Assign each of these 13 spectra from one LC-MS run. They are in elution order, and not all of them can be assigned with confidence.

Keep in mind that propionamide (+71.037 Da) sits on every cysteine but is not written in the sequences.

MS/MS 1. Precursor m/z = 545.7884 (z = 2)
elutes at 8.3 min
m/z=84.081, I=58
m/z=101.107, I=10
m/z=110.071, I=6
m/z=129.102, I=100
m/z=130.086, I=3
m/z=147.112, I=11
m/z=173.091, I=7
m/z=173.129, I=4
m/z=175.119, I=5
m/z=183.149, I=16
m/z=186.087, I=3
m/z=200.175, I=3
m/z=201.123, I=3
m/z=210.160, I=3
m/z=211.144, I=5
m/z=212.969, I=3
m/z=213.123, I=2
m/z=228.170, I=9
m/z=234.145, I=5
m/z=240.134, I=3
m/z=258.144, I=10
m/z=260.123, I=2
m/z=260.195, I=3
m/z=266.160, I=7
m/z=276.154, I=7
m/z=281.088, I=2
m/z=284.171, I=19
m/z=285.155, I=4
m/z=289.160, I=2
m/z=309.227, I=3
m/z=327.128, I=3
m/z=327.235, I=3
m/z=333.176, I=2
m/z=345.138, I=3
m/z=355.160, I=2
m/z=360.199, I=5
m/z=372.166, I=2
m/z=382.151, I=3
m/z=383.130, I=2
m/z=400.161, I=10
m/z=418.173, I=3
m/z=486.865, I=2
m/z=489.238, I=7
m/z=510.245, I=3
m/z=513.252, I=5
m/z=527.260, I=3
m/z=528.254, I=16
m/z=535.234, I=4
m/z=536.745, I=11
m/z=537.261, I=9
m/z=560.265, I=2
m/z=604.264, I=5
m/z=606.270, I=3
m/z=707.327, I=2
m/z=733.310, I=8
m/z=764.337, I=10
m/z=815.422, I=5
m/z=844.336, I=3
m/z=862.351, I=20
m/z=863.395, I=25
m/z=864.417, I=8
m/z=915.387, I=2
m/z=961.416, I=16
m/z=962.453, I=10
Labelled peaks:
- 147.112: y1 +K
- 276.154: y2 +E
- 535.234: y5 +GSD
- 606.270: y6 +A
- 764.337: y8 +GT
- 228.170: b2 +KV
- 327.235: b3 +V
- 815.422: b9
- 129.102: y1-H2O
- 130.086: y1-NH3
- 258.144: y2-H2O
- 210.160: b2-H2O
- 211.144: b2-NH3
- 309.227: b3-H2O
- 101.107: a1
- 200.175: a2
- 84.081: imm K-NH3
Best match: KVVGTAGSDEK
How sure: 99%

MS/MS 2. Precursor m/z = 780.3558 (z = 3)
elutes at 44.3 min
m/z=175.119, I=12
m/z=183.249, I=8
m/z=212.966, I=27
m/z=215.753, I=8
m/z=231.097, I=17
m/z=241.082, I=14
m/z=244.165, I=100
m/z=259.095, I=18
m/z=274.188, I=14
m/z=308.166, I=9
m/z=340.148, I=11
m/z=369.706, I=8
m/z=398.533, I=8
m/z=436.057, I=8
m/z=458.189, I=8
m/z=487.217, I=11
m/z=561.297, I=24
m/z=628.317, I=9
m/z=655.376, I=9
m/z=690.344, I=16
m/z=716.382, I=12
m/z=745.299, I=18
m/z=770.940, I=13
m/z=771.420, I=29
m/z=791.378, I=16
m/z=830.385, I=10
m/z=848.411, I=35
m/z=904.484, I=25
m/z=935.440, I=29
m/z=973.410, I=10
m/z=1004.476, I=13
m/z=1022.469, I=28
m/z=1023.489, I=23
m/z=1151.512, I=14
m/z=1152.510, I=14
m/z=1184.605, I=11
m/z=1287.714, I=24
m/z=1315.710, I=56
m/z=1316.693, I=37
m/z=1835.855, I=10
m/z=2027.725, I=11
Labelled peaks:
- 175.119: y1 +R
- 274.188: y2 +V
- 561.297: y5 +GTE
- 690.344: y6 +E
- 791.378: y7 +T
- 848.411: y8 +G
- 935.440: y9 +S
- 1022.469: y10 +S
- 1151.512: y11 +E
- 259.095: b2 +EE
- 745.299: b7
- 973.410: b9 +VE
- 830.385: y8-H2O
- 1004.476: y10-H2O
- 241.082: b2-H2O
- 340.148: b3-H2O
- 231.097: a2
- 458.189: internal-NDVE
- 1152.510: y11 isotope
Best match: EEVGTNDVEITESSGTEGTEVR with an M+1 precursor
How sure: 99%

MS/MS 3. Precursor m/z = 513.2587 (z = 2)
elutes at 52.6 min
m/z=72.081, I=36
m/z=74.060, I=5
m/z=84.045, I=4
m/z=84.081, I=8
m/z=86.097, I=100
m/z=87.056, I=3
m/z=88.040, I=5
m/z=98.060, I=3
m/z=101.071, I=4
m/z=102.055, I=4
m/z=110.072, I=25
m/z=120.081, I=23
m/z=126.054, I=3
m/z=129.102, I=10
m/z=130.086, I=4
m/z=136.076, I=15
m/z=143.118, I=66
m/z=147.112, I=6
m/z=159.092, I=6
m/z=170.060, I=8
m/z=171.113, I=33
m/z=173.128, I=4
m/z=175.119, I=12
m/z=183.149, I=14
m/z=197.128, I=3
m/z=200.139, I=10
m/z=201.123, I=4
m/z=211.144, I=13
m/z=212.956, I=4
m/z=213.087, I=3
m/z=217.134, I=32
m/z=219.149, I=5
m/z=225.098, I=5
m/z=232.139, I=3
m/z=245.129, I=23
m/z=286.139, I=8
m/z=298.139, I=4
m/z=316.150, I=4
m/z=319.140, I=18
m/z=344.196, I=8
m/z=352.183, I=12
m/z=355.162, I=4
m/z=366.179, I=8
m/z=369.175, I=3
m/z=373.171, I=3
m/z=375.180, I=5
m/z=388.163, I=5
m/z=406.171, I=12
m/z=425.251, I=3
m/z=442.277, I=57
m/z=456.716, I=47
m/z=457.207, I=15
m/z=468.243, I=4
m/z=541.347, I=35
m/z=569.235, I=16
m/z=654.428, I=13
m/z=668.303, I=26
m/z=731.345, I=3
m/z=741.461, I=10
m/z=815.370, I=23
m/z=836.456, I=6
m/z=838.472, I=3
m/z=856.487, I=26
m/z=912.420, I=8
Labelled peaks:
- 319.140: y2 +HY
- 406.171: y3 +S
- 569.235: y4 +Y
- 668.303: y5 +V
- 815.370: y6 +F
- 912.420: y7 +P
- 456.716: y7 2+
- 211.144: b2 +IP
- 388.163: y3-H2O
- 183.149: a2
- 217.134: internal-PF-CO
- 225.098: internal-SH
- 245.129: internal-PF
- 344.196: internal-PFV
- 731.345: internal-PFVYSH
- 72.081: imm V
- 86.097: imm L/I
- 110.072: imm H
- 120.081: imm F
- 136.076: imm Y
Best match: IPFVYSHY
How sure: 99%

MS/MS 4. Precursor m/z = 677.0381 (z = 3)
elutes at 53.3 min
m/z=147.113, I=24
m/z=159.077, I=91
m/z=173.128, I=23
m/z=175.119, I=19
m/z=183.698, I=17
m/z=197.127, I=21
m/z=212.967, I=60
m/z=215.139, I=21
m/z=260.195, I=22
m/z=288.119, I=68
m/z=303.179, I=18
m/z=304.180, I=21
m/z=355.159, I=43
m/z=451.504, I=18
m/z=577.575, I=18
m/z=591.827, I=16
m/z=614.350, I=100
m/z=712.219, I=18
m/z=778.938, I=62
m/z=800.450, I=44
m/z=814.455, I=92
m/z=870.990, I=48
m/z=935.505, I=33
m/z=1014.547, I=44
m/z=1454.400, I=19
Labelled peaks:
- 147.113: y1 +K
- 260.195: y2 +I
- 614.350: y5 +PQE
- 800.450: y7 +SV
- 778.938: y14 2+
- 814.455: y15 2+ +A
- 870.990: y16 2+ +I
- 159.077: b2 +SA
- 288.119: b3 +E
- 1014.547: p 2+
- 197.127: internal-VP
- 215.139: internal-TI
- 355.159: internal-PQE
Best match: SAEIAGIRSETISVPQEIK with an M+1 precursor
How sure: 90%

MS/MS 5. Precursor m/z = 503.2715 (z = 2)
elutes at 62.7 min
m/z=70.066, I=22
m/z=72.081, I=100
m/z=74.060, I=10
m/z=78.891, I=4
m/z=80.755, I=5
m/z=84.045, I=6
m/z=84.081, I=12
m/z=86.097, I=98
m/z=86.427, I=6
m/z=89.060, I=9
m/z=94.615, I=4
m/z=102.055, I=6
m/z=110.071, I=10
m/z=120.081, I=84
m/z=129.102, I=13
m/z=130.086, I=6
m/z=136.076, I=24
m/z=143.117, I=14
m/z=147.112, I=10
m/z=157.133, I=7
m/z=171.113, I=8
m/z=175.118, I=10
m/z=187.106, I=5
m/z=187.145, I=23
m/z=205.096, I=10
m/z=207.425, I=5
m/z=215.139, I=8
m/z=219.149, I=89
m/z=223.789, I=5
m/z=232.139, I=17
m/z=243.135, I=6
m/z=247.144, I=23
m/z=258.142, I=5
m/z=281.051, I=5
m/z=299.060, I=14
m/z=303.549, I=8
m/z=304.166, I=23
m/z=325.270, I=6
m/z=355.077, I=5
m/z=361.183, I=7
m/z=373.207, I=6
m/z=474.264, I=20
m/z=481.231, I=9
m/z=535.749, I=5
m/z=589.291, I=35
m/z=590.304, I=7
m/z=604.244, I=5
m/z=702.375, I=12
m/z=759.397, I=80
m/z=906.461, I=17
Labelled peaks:
- 175.118: y1 +R
- 232.139: y2 +G
- 361.183: y3 +Q[Deamidated]
- 474.264: y4 +I
- 589.291: y5 +D
- 702.375: y6 +L
- 759.397: y7 +G
- 906.461: y8 +F
- 247.144: b2 +VF
- 304.166: b3 +G
- 219.149: a2
- 143.117: internal-GL-CO
- 171.113: internal-GL
- 205.096: internal-FG
- 215.139: internal-IQ[Deamidated]-CO
- 243.135: internal-IQ[Deamidated]
- 72.081: imm V
- 86.097: imm L/I
- 120.081: imm F
Best match: VFGLDIQ[Deamidated]GR
How sure: 99%

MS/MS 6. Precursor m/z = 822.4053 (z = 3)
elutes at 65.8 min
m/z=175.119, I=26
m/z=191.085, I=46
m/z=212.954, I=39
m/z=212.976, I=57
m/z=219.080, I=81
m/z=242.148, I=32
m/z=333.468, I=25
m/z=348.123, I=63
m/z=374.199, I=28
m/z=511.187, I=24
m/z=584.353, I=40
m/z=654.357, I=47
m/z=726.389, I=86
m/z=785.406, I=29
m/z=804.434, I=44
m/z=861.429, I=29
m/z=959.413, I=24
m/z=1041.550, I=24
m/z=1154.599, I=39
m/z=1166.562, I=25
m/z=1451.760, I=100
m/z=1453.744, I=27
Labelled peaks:
- 175.119: y1 +R
- 654.357: y5
- 785.406: y6 +M
- 1154.599: y10
- 1451.760: y13 +PSL
- 726.389: y13 2+
- 804.434: y15 2+ +GV
- 219.080: b2 +M[Oxidation]A
- 348.123: b3 +E
- 511.187: b4 +Y
- 191.085: a2
- 242.148: internal-LQ
Best match: M[Oxidation]AEYTSSAGVPSLNAALMHTLQR with an M+1 precursor
How sure: 90%

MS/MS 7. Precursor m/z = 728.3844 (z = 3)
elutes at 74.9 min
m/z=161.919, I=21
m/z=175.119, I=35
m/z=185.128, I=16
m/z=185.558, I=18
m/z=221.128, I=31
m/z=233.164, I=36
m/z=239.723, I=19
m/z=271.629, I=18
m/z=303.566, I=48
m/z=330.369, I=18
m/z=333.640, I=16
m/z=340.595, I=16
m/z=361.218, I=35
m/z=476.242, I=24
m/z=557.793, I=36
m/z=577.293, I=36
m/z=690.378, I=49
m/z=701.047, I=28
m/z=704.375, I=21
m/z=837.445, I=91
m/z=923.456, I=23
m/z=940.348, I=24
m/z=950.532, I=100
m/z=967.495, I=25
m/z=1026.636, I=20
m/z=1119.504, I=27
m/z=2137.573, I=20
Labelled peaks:
- 175.119: y1 +R
- 361.218: y3 +VS
- 476.242: y4 +D
- 577.293: y5 +T
- 690.378: y6 +L
- 837.445: y7 +F
- 950.532: y8 +L
- 185.128: b2 +IA
- 1119.504: b11
Best match: IASSIGCSTNNILFLTDVSR with an M+1 precursor
How sure: 90%

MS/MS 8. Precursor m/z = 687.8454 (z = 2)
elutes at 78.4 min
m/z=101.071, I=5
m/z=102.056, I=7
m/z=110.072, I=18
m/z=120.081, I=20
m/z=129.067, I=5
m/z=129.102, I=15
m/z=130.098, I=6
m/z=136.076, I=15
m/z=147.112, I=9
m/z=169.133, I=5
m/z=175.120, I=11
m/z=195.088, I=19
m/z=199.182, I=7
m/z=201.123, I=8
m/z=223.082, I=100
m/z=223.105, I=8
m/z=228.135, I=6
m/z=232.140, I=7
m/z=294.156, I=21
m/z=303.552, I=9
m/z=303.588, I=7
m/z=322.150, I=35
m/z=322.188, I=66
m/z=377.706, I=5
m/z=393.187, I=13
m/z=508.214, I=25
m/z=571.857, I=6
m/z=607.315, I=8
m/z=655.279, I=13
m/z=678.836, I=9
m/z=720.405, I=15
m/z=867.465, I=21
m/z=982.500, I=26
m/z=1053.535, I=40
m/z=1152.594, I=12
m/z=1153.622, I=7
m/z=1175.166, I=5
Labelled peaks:
- 175.120: y1 +R
- 322.188: y2 +F
- 607.315: y5 +VAD
- 720.405: y6 +L
- 867.465: y7 +F
- 982.500: y8 +D
- 1053.535: y9 +A
- 1152.594: y10 +V
- 223.082: b2 +[Formyl]-GH
- 322.150: b3 +V
- 393.187: b4 +A
- 508.214: b5 +D
- 655.279: b6 +F
- 195.088: a2
- 294.156: a3
- 678.836: p-H2O 2+
- 110.072: imm H
- 120.081: imm F
Best match: [Formyl]-GHVADFLVADFR
How sure: 90%

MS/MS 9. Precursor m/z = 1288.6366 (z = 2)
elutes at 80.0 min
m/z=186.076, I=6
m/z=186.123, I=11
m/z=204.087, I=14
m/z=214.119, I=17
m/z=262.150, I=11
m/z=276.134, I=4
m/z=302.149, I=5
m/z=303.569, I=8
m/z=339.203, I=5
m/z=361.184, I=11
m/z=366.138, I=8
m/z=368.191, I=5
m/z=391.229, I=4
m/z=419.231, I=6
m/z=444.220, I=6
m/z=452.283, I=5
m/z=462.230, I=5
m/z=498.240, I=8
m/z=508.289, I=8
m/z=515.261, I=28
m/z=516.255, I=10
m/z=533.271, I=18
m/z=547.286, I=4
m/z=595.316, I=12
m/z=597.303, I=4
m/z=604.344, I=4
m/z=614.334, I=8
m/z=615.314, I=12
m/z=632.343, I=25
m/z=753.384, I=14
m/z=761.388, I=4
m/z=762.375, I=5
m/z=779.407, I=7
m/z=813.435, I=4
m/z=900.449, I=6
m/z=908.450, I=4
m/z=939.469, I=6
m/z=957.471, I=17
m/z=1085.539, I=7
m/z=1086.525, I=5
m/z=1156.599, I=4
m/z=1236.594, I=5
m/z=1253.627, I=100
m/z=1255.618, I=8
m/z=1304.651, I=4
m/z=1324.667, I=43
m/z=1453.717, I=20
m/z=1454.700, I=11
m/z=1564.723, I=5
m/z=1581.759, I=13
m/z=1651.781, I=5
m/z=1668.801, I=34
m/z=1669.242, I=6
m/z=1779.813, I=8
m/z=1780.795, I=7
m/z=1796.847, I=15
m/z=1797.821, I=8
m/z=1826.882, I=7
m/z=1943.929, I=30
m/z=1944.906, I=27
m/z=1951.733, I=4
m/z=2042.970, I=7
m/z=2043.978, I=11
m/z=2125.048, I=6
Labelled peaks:
- 262.150: y2 +SR
- 508.289: y4 +FV
- 595.316: y5 +S
- 753.384: y7 +SA
- 900.449: y8 +F
- 957.471: y9 +G
- 1085.539: y10 +Q
- 1253.627: y12 +PA
- 1324.667: y13 +A
- 1453.717: y14 +E
- 1581.759: y15 +Q
- 1668.801: y16 +S
- 1796.847: y17 +Q
- 1943.929: y18 +F
- 2042.970: y19 +V
- 214.119: b2 +NV
- 361.184: b3 +F
- 462.230: b4 +T
- 533.271: b5 +A
- 632.343: b6 +V
- 779.407: b7 +F
- 939.469: y9-H2O
- 1236.594: y12-NH3
- 1564.723: y15-NH3
- 1651.781: y16-NH3
- 1779.813: y17-NH3
- 444.220: b4-H2O
- 515.261: b5-H2O
- 516.255: b5-NH3
- 614.334: b6-H2O
- 615.314: b6-NH3
- 761.388: b7-H2O
- 762.375: b7-NH3
- 1304.651: b12-H2O
- 186.123: a2
- 604.344: a6
- 276.134: internal-FQ
- 368.191: internal-APAQ
- 419.231: internal-VFTA
- 2043.978: y19 isotope
Best match: NVFTAVFQSQEAPAQGFSASFVSR with an M+1 precursor
How sure: 95%

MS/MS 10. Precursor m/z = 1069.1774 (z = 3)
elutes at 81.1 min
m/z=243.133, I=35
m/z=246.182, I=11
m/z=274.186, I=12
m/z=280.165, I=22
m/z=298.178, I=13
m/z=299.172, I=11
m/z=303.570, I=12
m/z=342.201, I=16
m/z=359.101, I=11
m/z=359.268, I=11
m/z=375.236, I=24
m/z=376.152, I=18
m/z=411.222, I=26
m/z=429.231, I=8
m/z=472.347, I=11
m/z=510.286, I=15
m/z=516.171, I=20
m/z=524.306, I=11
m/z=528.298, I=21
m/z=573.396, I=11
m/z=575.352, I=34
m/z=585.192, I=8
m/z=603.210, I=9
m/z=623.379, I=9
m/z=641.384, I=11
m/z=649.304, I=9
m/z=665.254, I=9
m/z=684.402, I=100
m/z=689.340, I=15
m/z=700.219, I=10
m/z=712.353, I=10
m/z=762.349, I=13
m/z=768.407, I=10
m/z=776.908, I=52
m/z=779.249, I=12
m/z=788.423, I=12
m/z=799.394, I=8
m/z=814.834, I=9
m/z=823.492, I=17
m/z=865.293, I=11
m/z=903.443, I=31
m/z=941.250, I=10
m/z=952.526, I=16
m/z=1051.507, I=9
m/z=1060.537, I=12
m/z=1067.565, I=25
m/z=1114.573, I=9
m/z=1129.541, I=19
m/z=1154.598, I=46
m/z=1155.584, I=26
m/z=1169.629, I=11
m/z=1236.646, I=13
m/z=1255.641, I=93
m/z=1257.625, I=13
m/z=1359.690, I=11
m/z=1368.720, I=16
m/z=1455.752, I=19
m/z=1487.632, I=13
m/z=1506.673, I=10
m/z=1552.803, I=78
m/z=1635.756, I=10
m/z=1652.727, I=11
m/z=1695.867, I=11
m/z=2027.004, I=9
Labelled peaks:
- 246.182: y2 +VK
- 359.268: y3 +L
- 472.347: y4 +L
- 573.396: y5 +T
- 823.492: y7 +SY
- 952.526: y8 +E
- 1067.565: y9 +D
- 1154.598: y10 +S
- 1255.641: y11 +T
- 1368.720: y12 +I
- 1455.752: y13 +S
- 1552.803: y14 +P
- 776.908: y14 2+
- 243.133: b2 +LE
- 342.201: b3 +V
- 429.231: b4 +S
- 528.298: b5 +V
- 641.384: b6 +I
- 788.423: b7 +M[Oxidation]
- 903.443: b8 +D
- 1129.541: b10 +PE
- 1652.727: b14
- 411.222: b4-H2O
- 510.286: b5-H2O
- 623.379: b6-H2O
- 1487.632: b13-H2O
- 280.165: internal-PSI-H2O
- 298.178: internal-PSI
- 376.152: internal-IM[Oxidation]D
- 516.171: internal-DPEC
- 603.210: internal-PECDS
Best match: LEVSVIM[Oxidation]DPECDSFPSITSDESYTLLVK with an M+1 precursor
How sure: 99%

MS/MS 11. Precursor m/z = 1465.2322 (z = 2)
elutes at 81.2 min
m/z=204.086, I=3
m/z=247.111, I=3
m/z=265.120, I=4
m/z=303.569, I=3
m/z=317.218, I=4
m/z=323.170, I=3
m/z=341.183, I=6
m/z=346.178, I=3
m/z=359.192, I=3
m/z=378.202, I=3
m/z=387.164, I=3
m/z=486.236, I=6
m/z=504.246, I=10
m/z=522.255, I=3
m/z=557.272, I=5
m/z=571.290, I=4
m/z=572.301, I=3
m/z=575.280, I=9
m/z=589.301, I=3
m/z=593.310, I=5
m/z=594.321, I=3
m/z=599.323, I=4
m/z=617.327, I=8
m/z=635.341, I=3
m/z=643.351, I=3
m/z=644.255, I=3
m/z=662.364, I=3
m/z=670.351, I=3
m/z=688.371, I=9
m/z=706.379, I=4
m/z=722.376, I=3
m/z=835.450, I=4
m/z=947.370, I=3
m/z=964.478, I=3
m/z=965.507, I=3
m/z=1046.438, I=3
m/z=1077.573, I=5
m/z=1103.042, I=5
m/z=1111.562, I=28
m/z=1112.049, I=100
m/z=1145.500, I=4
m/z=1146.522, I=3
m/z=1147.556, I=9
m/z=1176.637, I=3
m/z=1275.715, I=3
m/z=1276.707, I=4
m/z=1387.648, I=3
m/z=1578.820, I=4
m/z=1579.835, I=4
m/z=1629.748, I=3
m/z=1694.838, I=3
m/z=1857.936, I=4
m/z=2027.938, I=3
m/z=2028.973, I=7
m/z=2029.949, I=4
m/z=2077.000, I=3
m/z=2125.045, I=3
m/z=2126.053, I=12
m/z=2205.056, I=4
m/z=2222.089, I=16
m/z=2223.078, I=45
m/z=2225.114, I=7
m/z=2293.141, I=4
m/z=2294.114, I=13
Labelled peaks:
- 317.218: y3 +GIK
- 722.376: y6 +EFE
- 835.450: y7 +L
- 1077.573: y9 +LE
- 1176.637: y10 +V
- 1275.715: y11 +V
- 1578.820: y14 +TSD
- 2028.973: y18
- 2126.053: y19 +P
- 2223.078: y20 +P
- 1112.049: y20 2+
- 2294.114: y21 +A
- 1147.556: y21 2+
- 359.192: b4
- 522.255: b5 +Y
- 635.341: b6 +I
- 706.379: b7 +A
- 2205.056: y20-H2O
- 1103.042: y20-H2O 2+
- 341.183: b4-H2O
- 504.246: b5-H2O
- 617.327: b6-H2O
- 688.371: b7-H2O
- 2077.000: b20-NH3
- 265.120: internal-TY
- 323.170: internal-APPG
- 378.202: internal-TYI
- 1579.835: y14 isotope
Best match: GTVTYIAPPGN[Deamidated]YDTSDVVLELEFEGIK with an M+1 precursor
How sure: 90%

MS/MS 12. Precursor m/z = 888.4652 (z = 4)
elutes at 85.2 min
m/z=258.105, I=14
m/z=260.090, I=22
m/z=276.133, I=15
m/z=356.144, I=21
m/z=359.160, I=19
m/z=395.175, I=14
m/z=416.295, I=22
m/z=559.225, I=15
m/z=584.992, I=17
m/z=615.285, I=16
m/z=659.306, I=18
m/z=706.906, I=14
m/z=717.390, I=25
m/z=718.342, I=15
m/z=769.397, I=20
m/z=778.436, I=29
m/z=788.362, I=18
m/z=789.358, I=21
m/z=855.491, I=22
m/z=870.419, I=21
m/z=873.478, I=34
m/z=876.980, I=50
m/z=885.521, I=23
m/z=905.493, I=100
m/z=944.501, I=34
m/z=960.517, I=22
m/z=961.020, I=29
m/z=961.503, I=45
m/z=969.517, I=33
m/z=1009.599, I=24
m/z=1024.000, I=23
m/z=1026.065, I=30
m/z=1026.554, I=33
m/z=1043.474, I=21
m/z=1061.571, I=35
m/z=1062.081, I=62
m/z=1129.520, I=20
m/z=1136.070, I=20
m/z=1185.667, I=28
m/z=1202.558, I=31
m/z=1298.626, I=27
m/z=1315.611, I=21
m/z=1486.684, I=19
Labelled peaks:
- 416.295: y3 +LRK
- 717.390: y6 +ADD
- 873.478: y8 +GV
- 944.501: y9 +A
- 1185.667: y11 +LQ
- 706.906: y13 2+ +QV
- 876.980: y17 2+
- 584.992: y17 3+
- 905.493: y18 2+ +G
- 1026.554: y20 2+ +LQ[Deamidated]
- 1062.081: y21 2+ +A
- 960.517: y28 3+
- 260.090: b3 +GSD
- 359.160: b4 +V
- 1202.558: b12
- 1315.611: b13 +L
- 961.020: y19-H2O 2+
- 961.503: y19-NH3 2+
Best match: GSDVALEVMDNALLALQ[Deamidated]GPTAAQVLQAGVADDLRK
How sure: 30%
Could also be: GSDVALEVMDN[Deamidated]ALLALQGPTAAQVLQAGVADDLRK, 25%; GSDVALEVMDNALLALQGPTAAQVLQAGVADDLRK with an M+1 precursor, 25%; none of these, 20%

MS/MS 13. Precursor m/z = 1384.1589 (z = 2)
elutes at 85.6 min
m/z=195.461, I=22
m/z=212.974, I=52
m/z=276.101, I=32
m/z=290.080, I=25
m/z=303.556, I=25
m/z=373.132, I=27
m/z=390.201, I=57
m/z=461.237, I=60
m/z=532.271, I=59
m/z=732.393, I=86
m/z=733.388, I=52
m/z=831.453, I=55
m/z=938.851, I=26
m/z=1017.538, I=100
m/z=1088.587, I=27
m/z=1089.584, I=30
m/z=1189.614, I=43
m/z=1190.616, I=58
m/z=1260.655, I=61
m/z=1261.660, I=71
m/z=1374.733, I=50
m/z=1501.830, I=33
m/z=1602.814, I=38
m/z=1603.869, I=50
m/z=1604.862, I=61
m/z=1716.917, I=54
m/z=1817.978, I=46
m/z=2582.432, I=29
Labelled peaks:
- 390.201: y4
- 461.237: y5 +A
- 532.271: y6 +A
- 732.393: y8 +SL
- 831.453: y9 +V
- 1017.538: y10 +W
- 1088.587: y11 +A
- 1189.614: y12 +T
- 1260.655: y13 +A
- 1501.830: y15 +QL
- 276.101: b2 +M[Oxidation]Q
- 1089.584: y11 isotope
- 1190.616: y12 isotope
- 1261.660: y13 isotope
Best match: M[Oxidation]QDQDEDATLTQLATAWVSLAAGGEK with an M+2 precursor
How sure: 75%
Could also be: M[Oxidation]QDQDEDATLTQ[Deamidated]LATAWVSLAAGGEK with an M+1 precursor, 15%
The 1 Da shift has two readings: isotope or deamidation.

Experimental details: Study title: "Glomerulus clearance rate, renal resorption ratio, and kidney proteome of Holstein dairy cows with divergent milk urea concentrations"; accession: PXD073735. Source species: Bos taurus. Conditions of this sample: strain: German Holstein; material: kidney cortex and medulla; medium: total mixed ration, 15% crude protein. Enzyme: trypsin. The spectra were recorded on Q Exactive HF.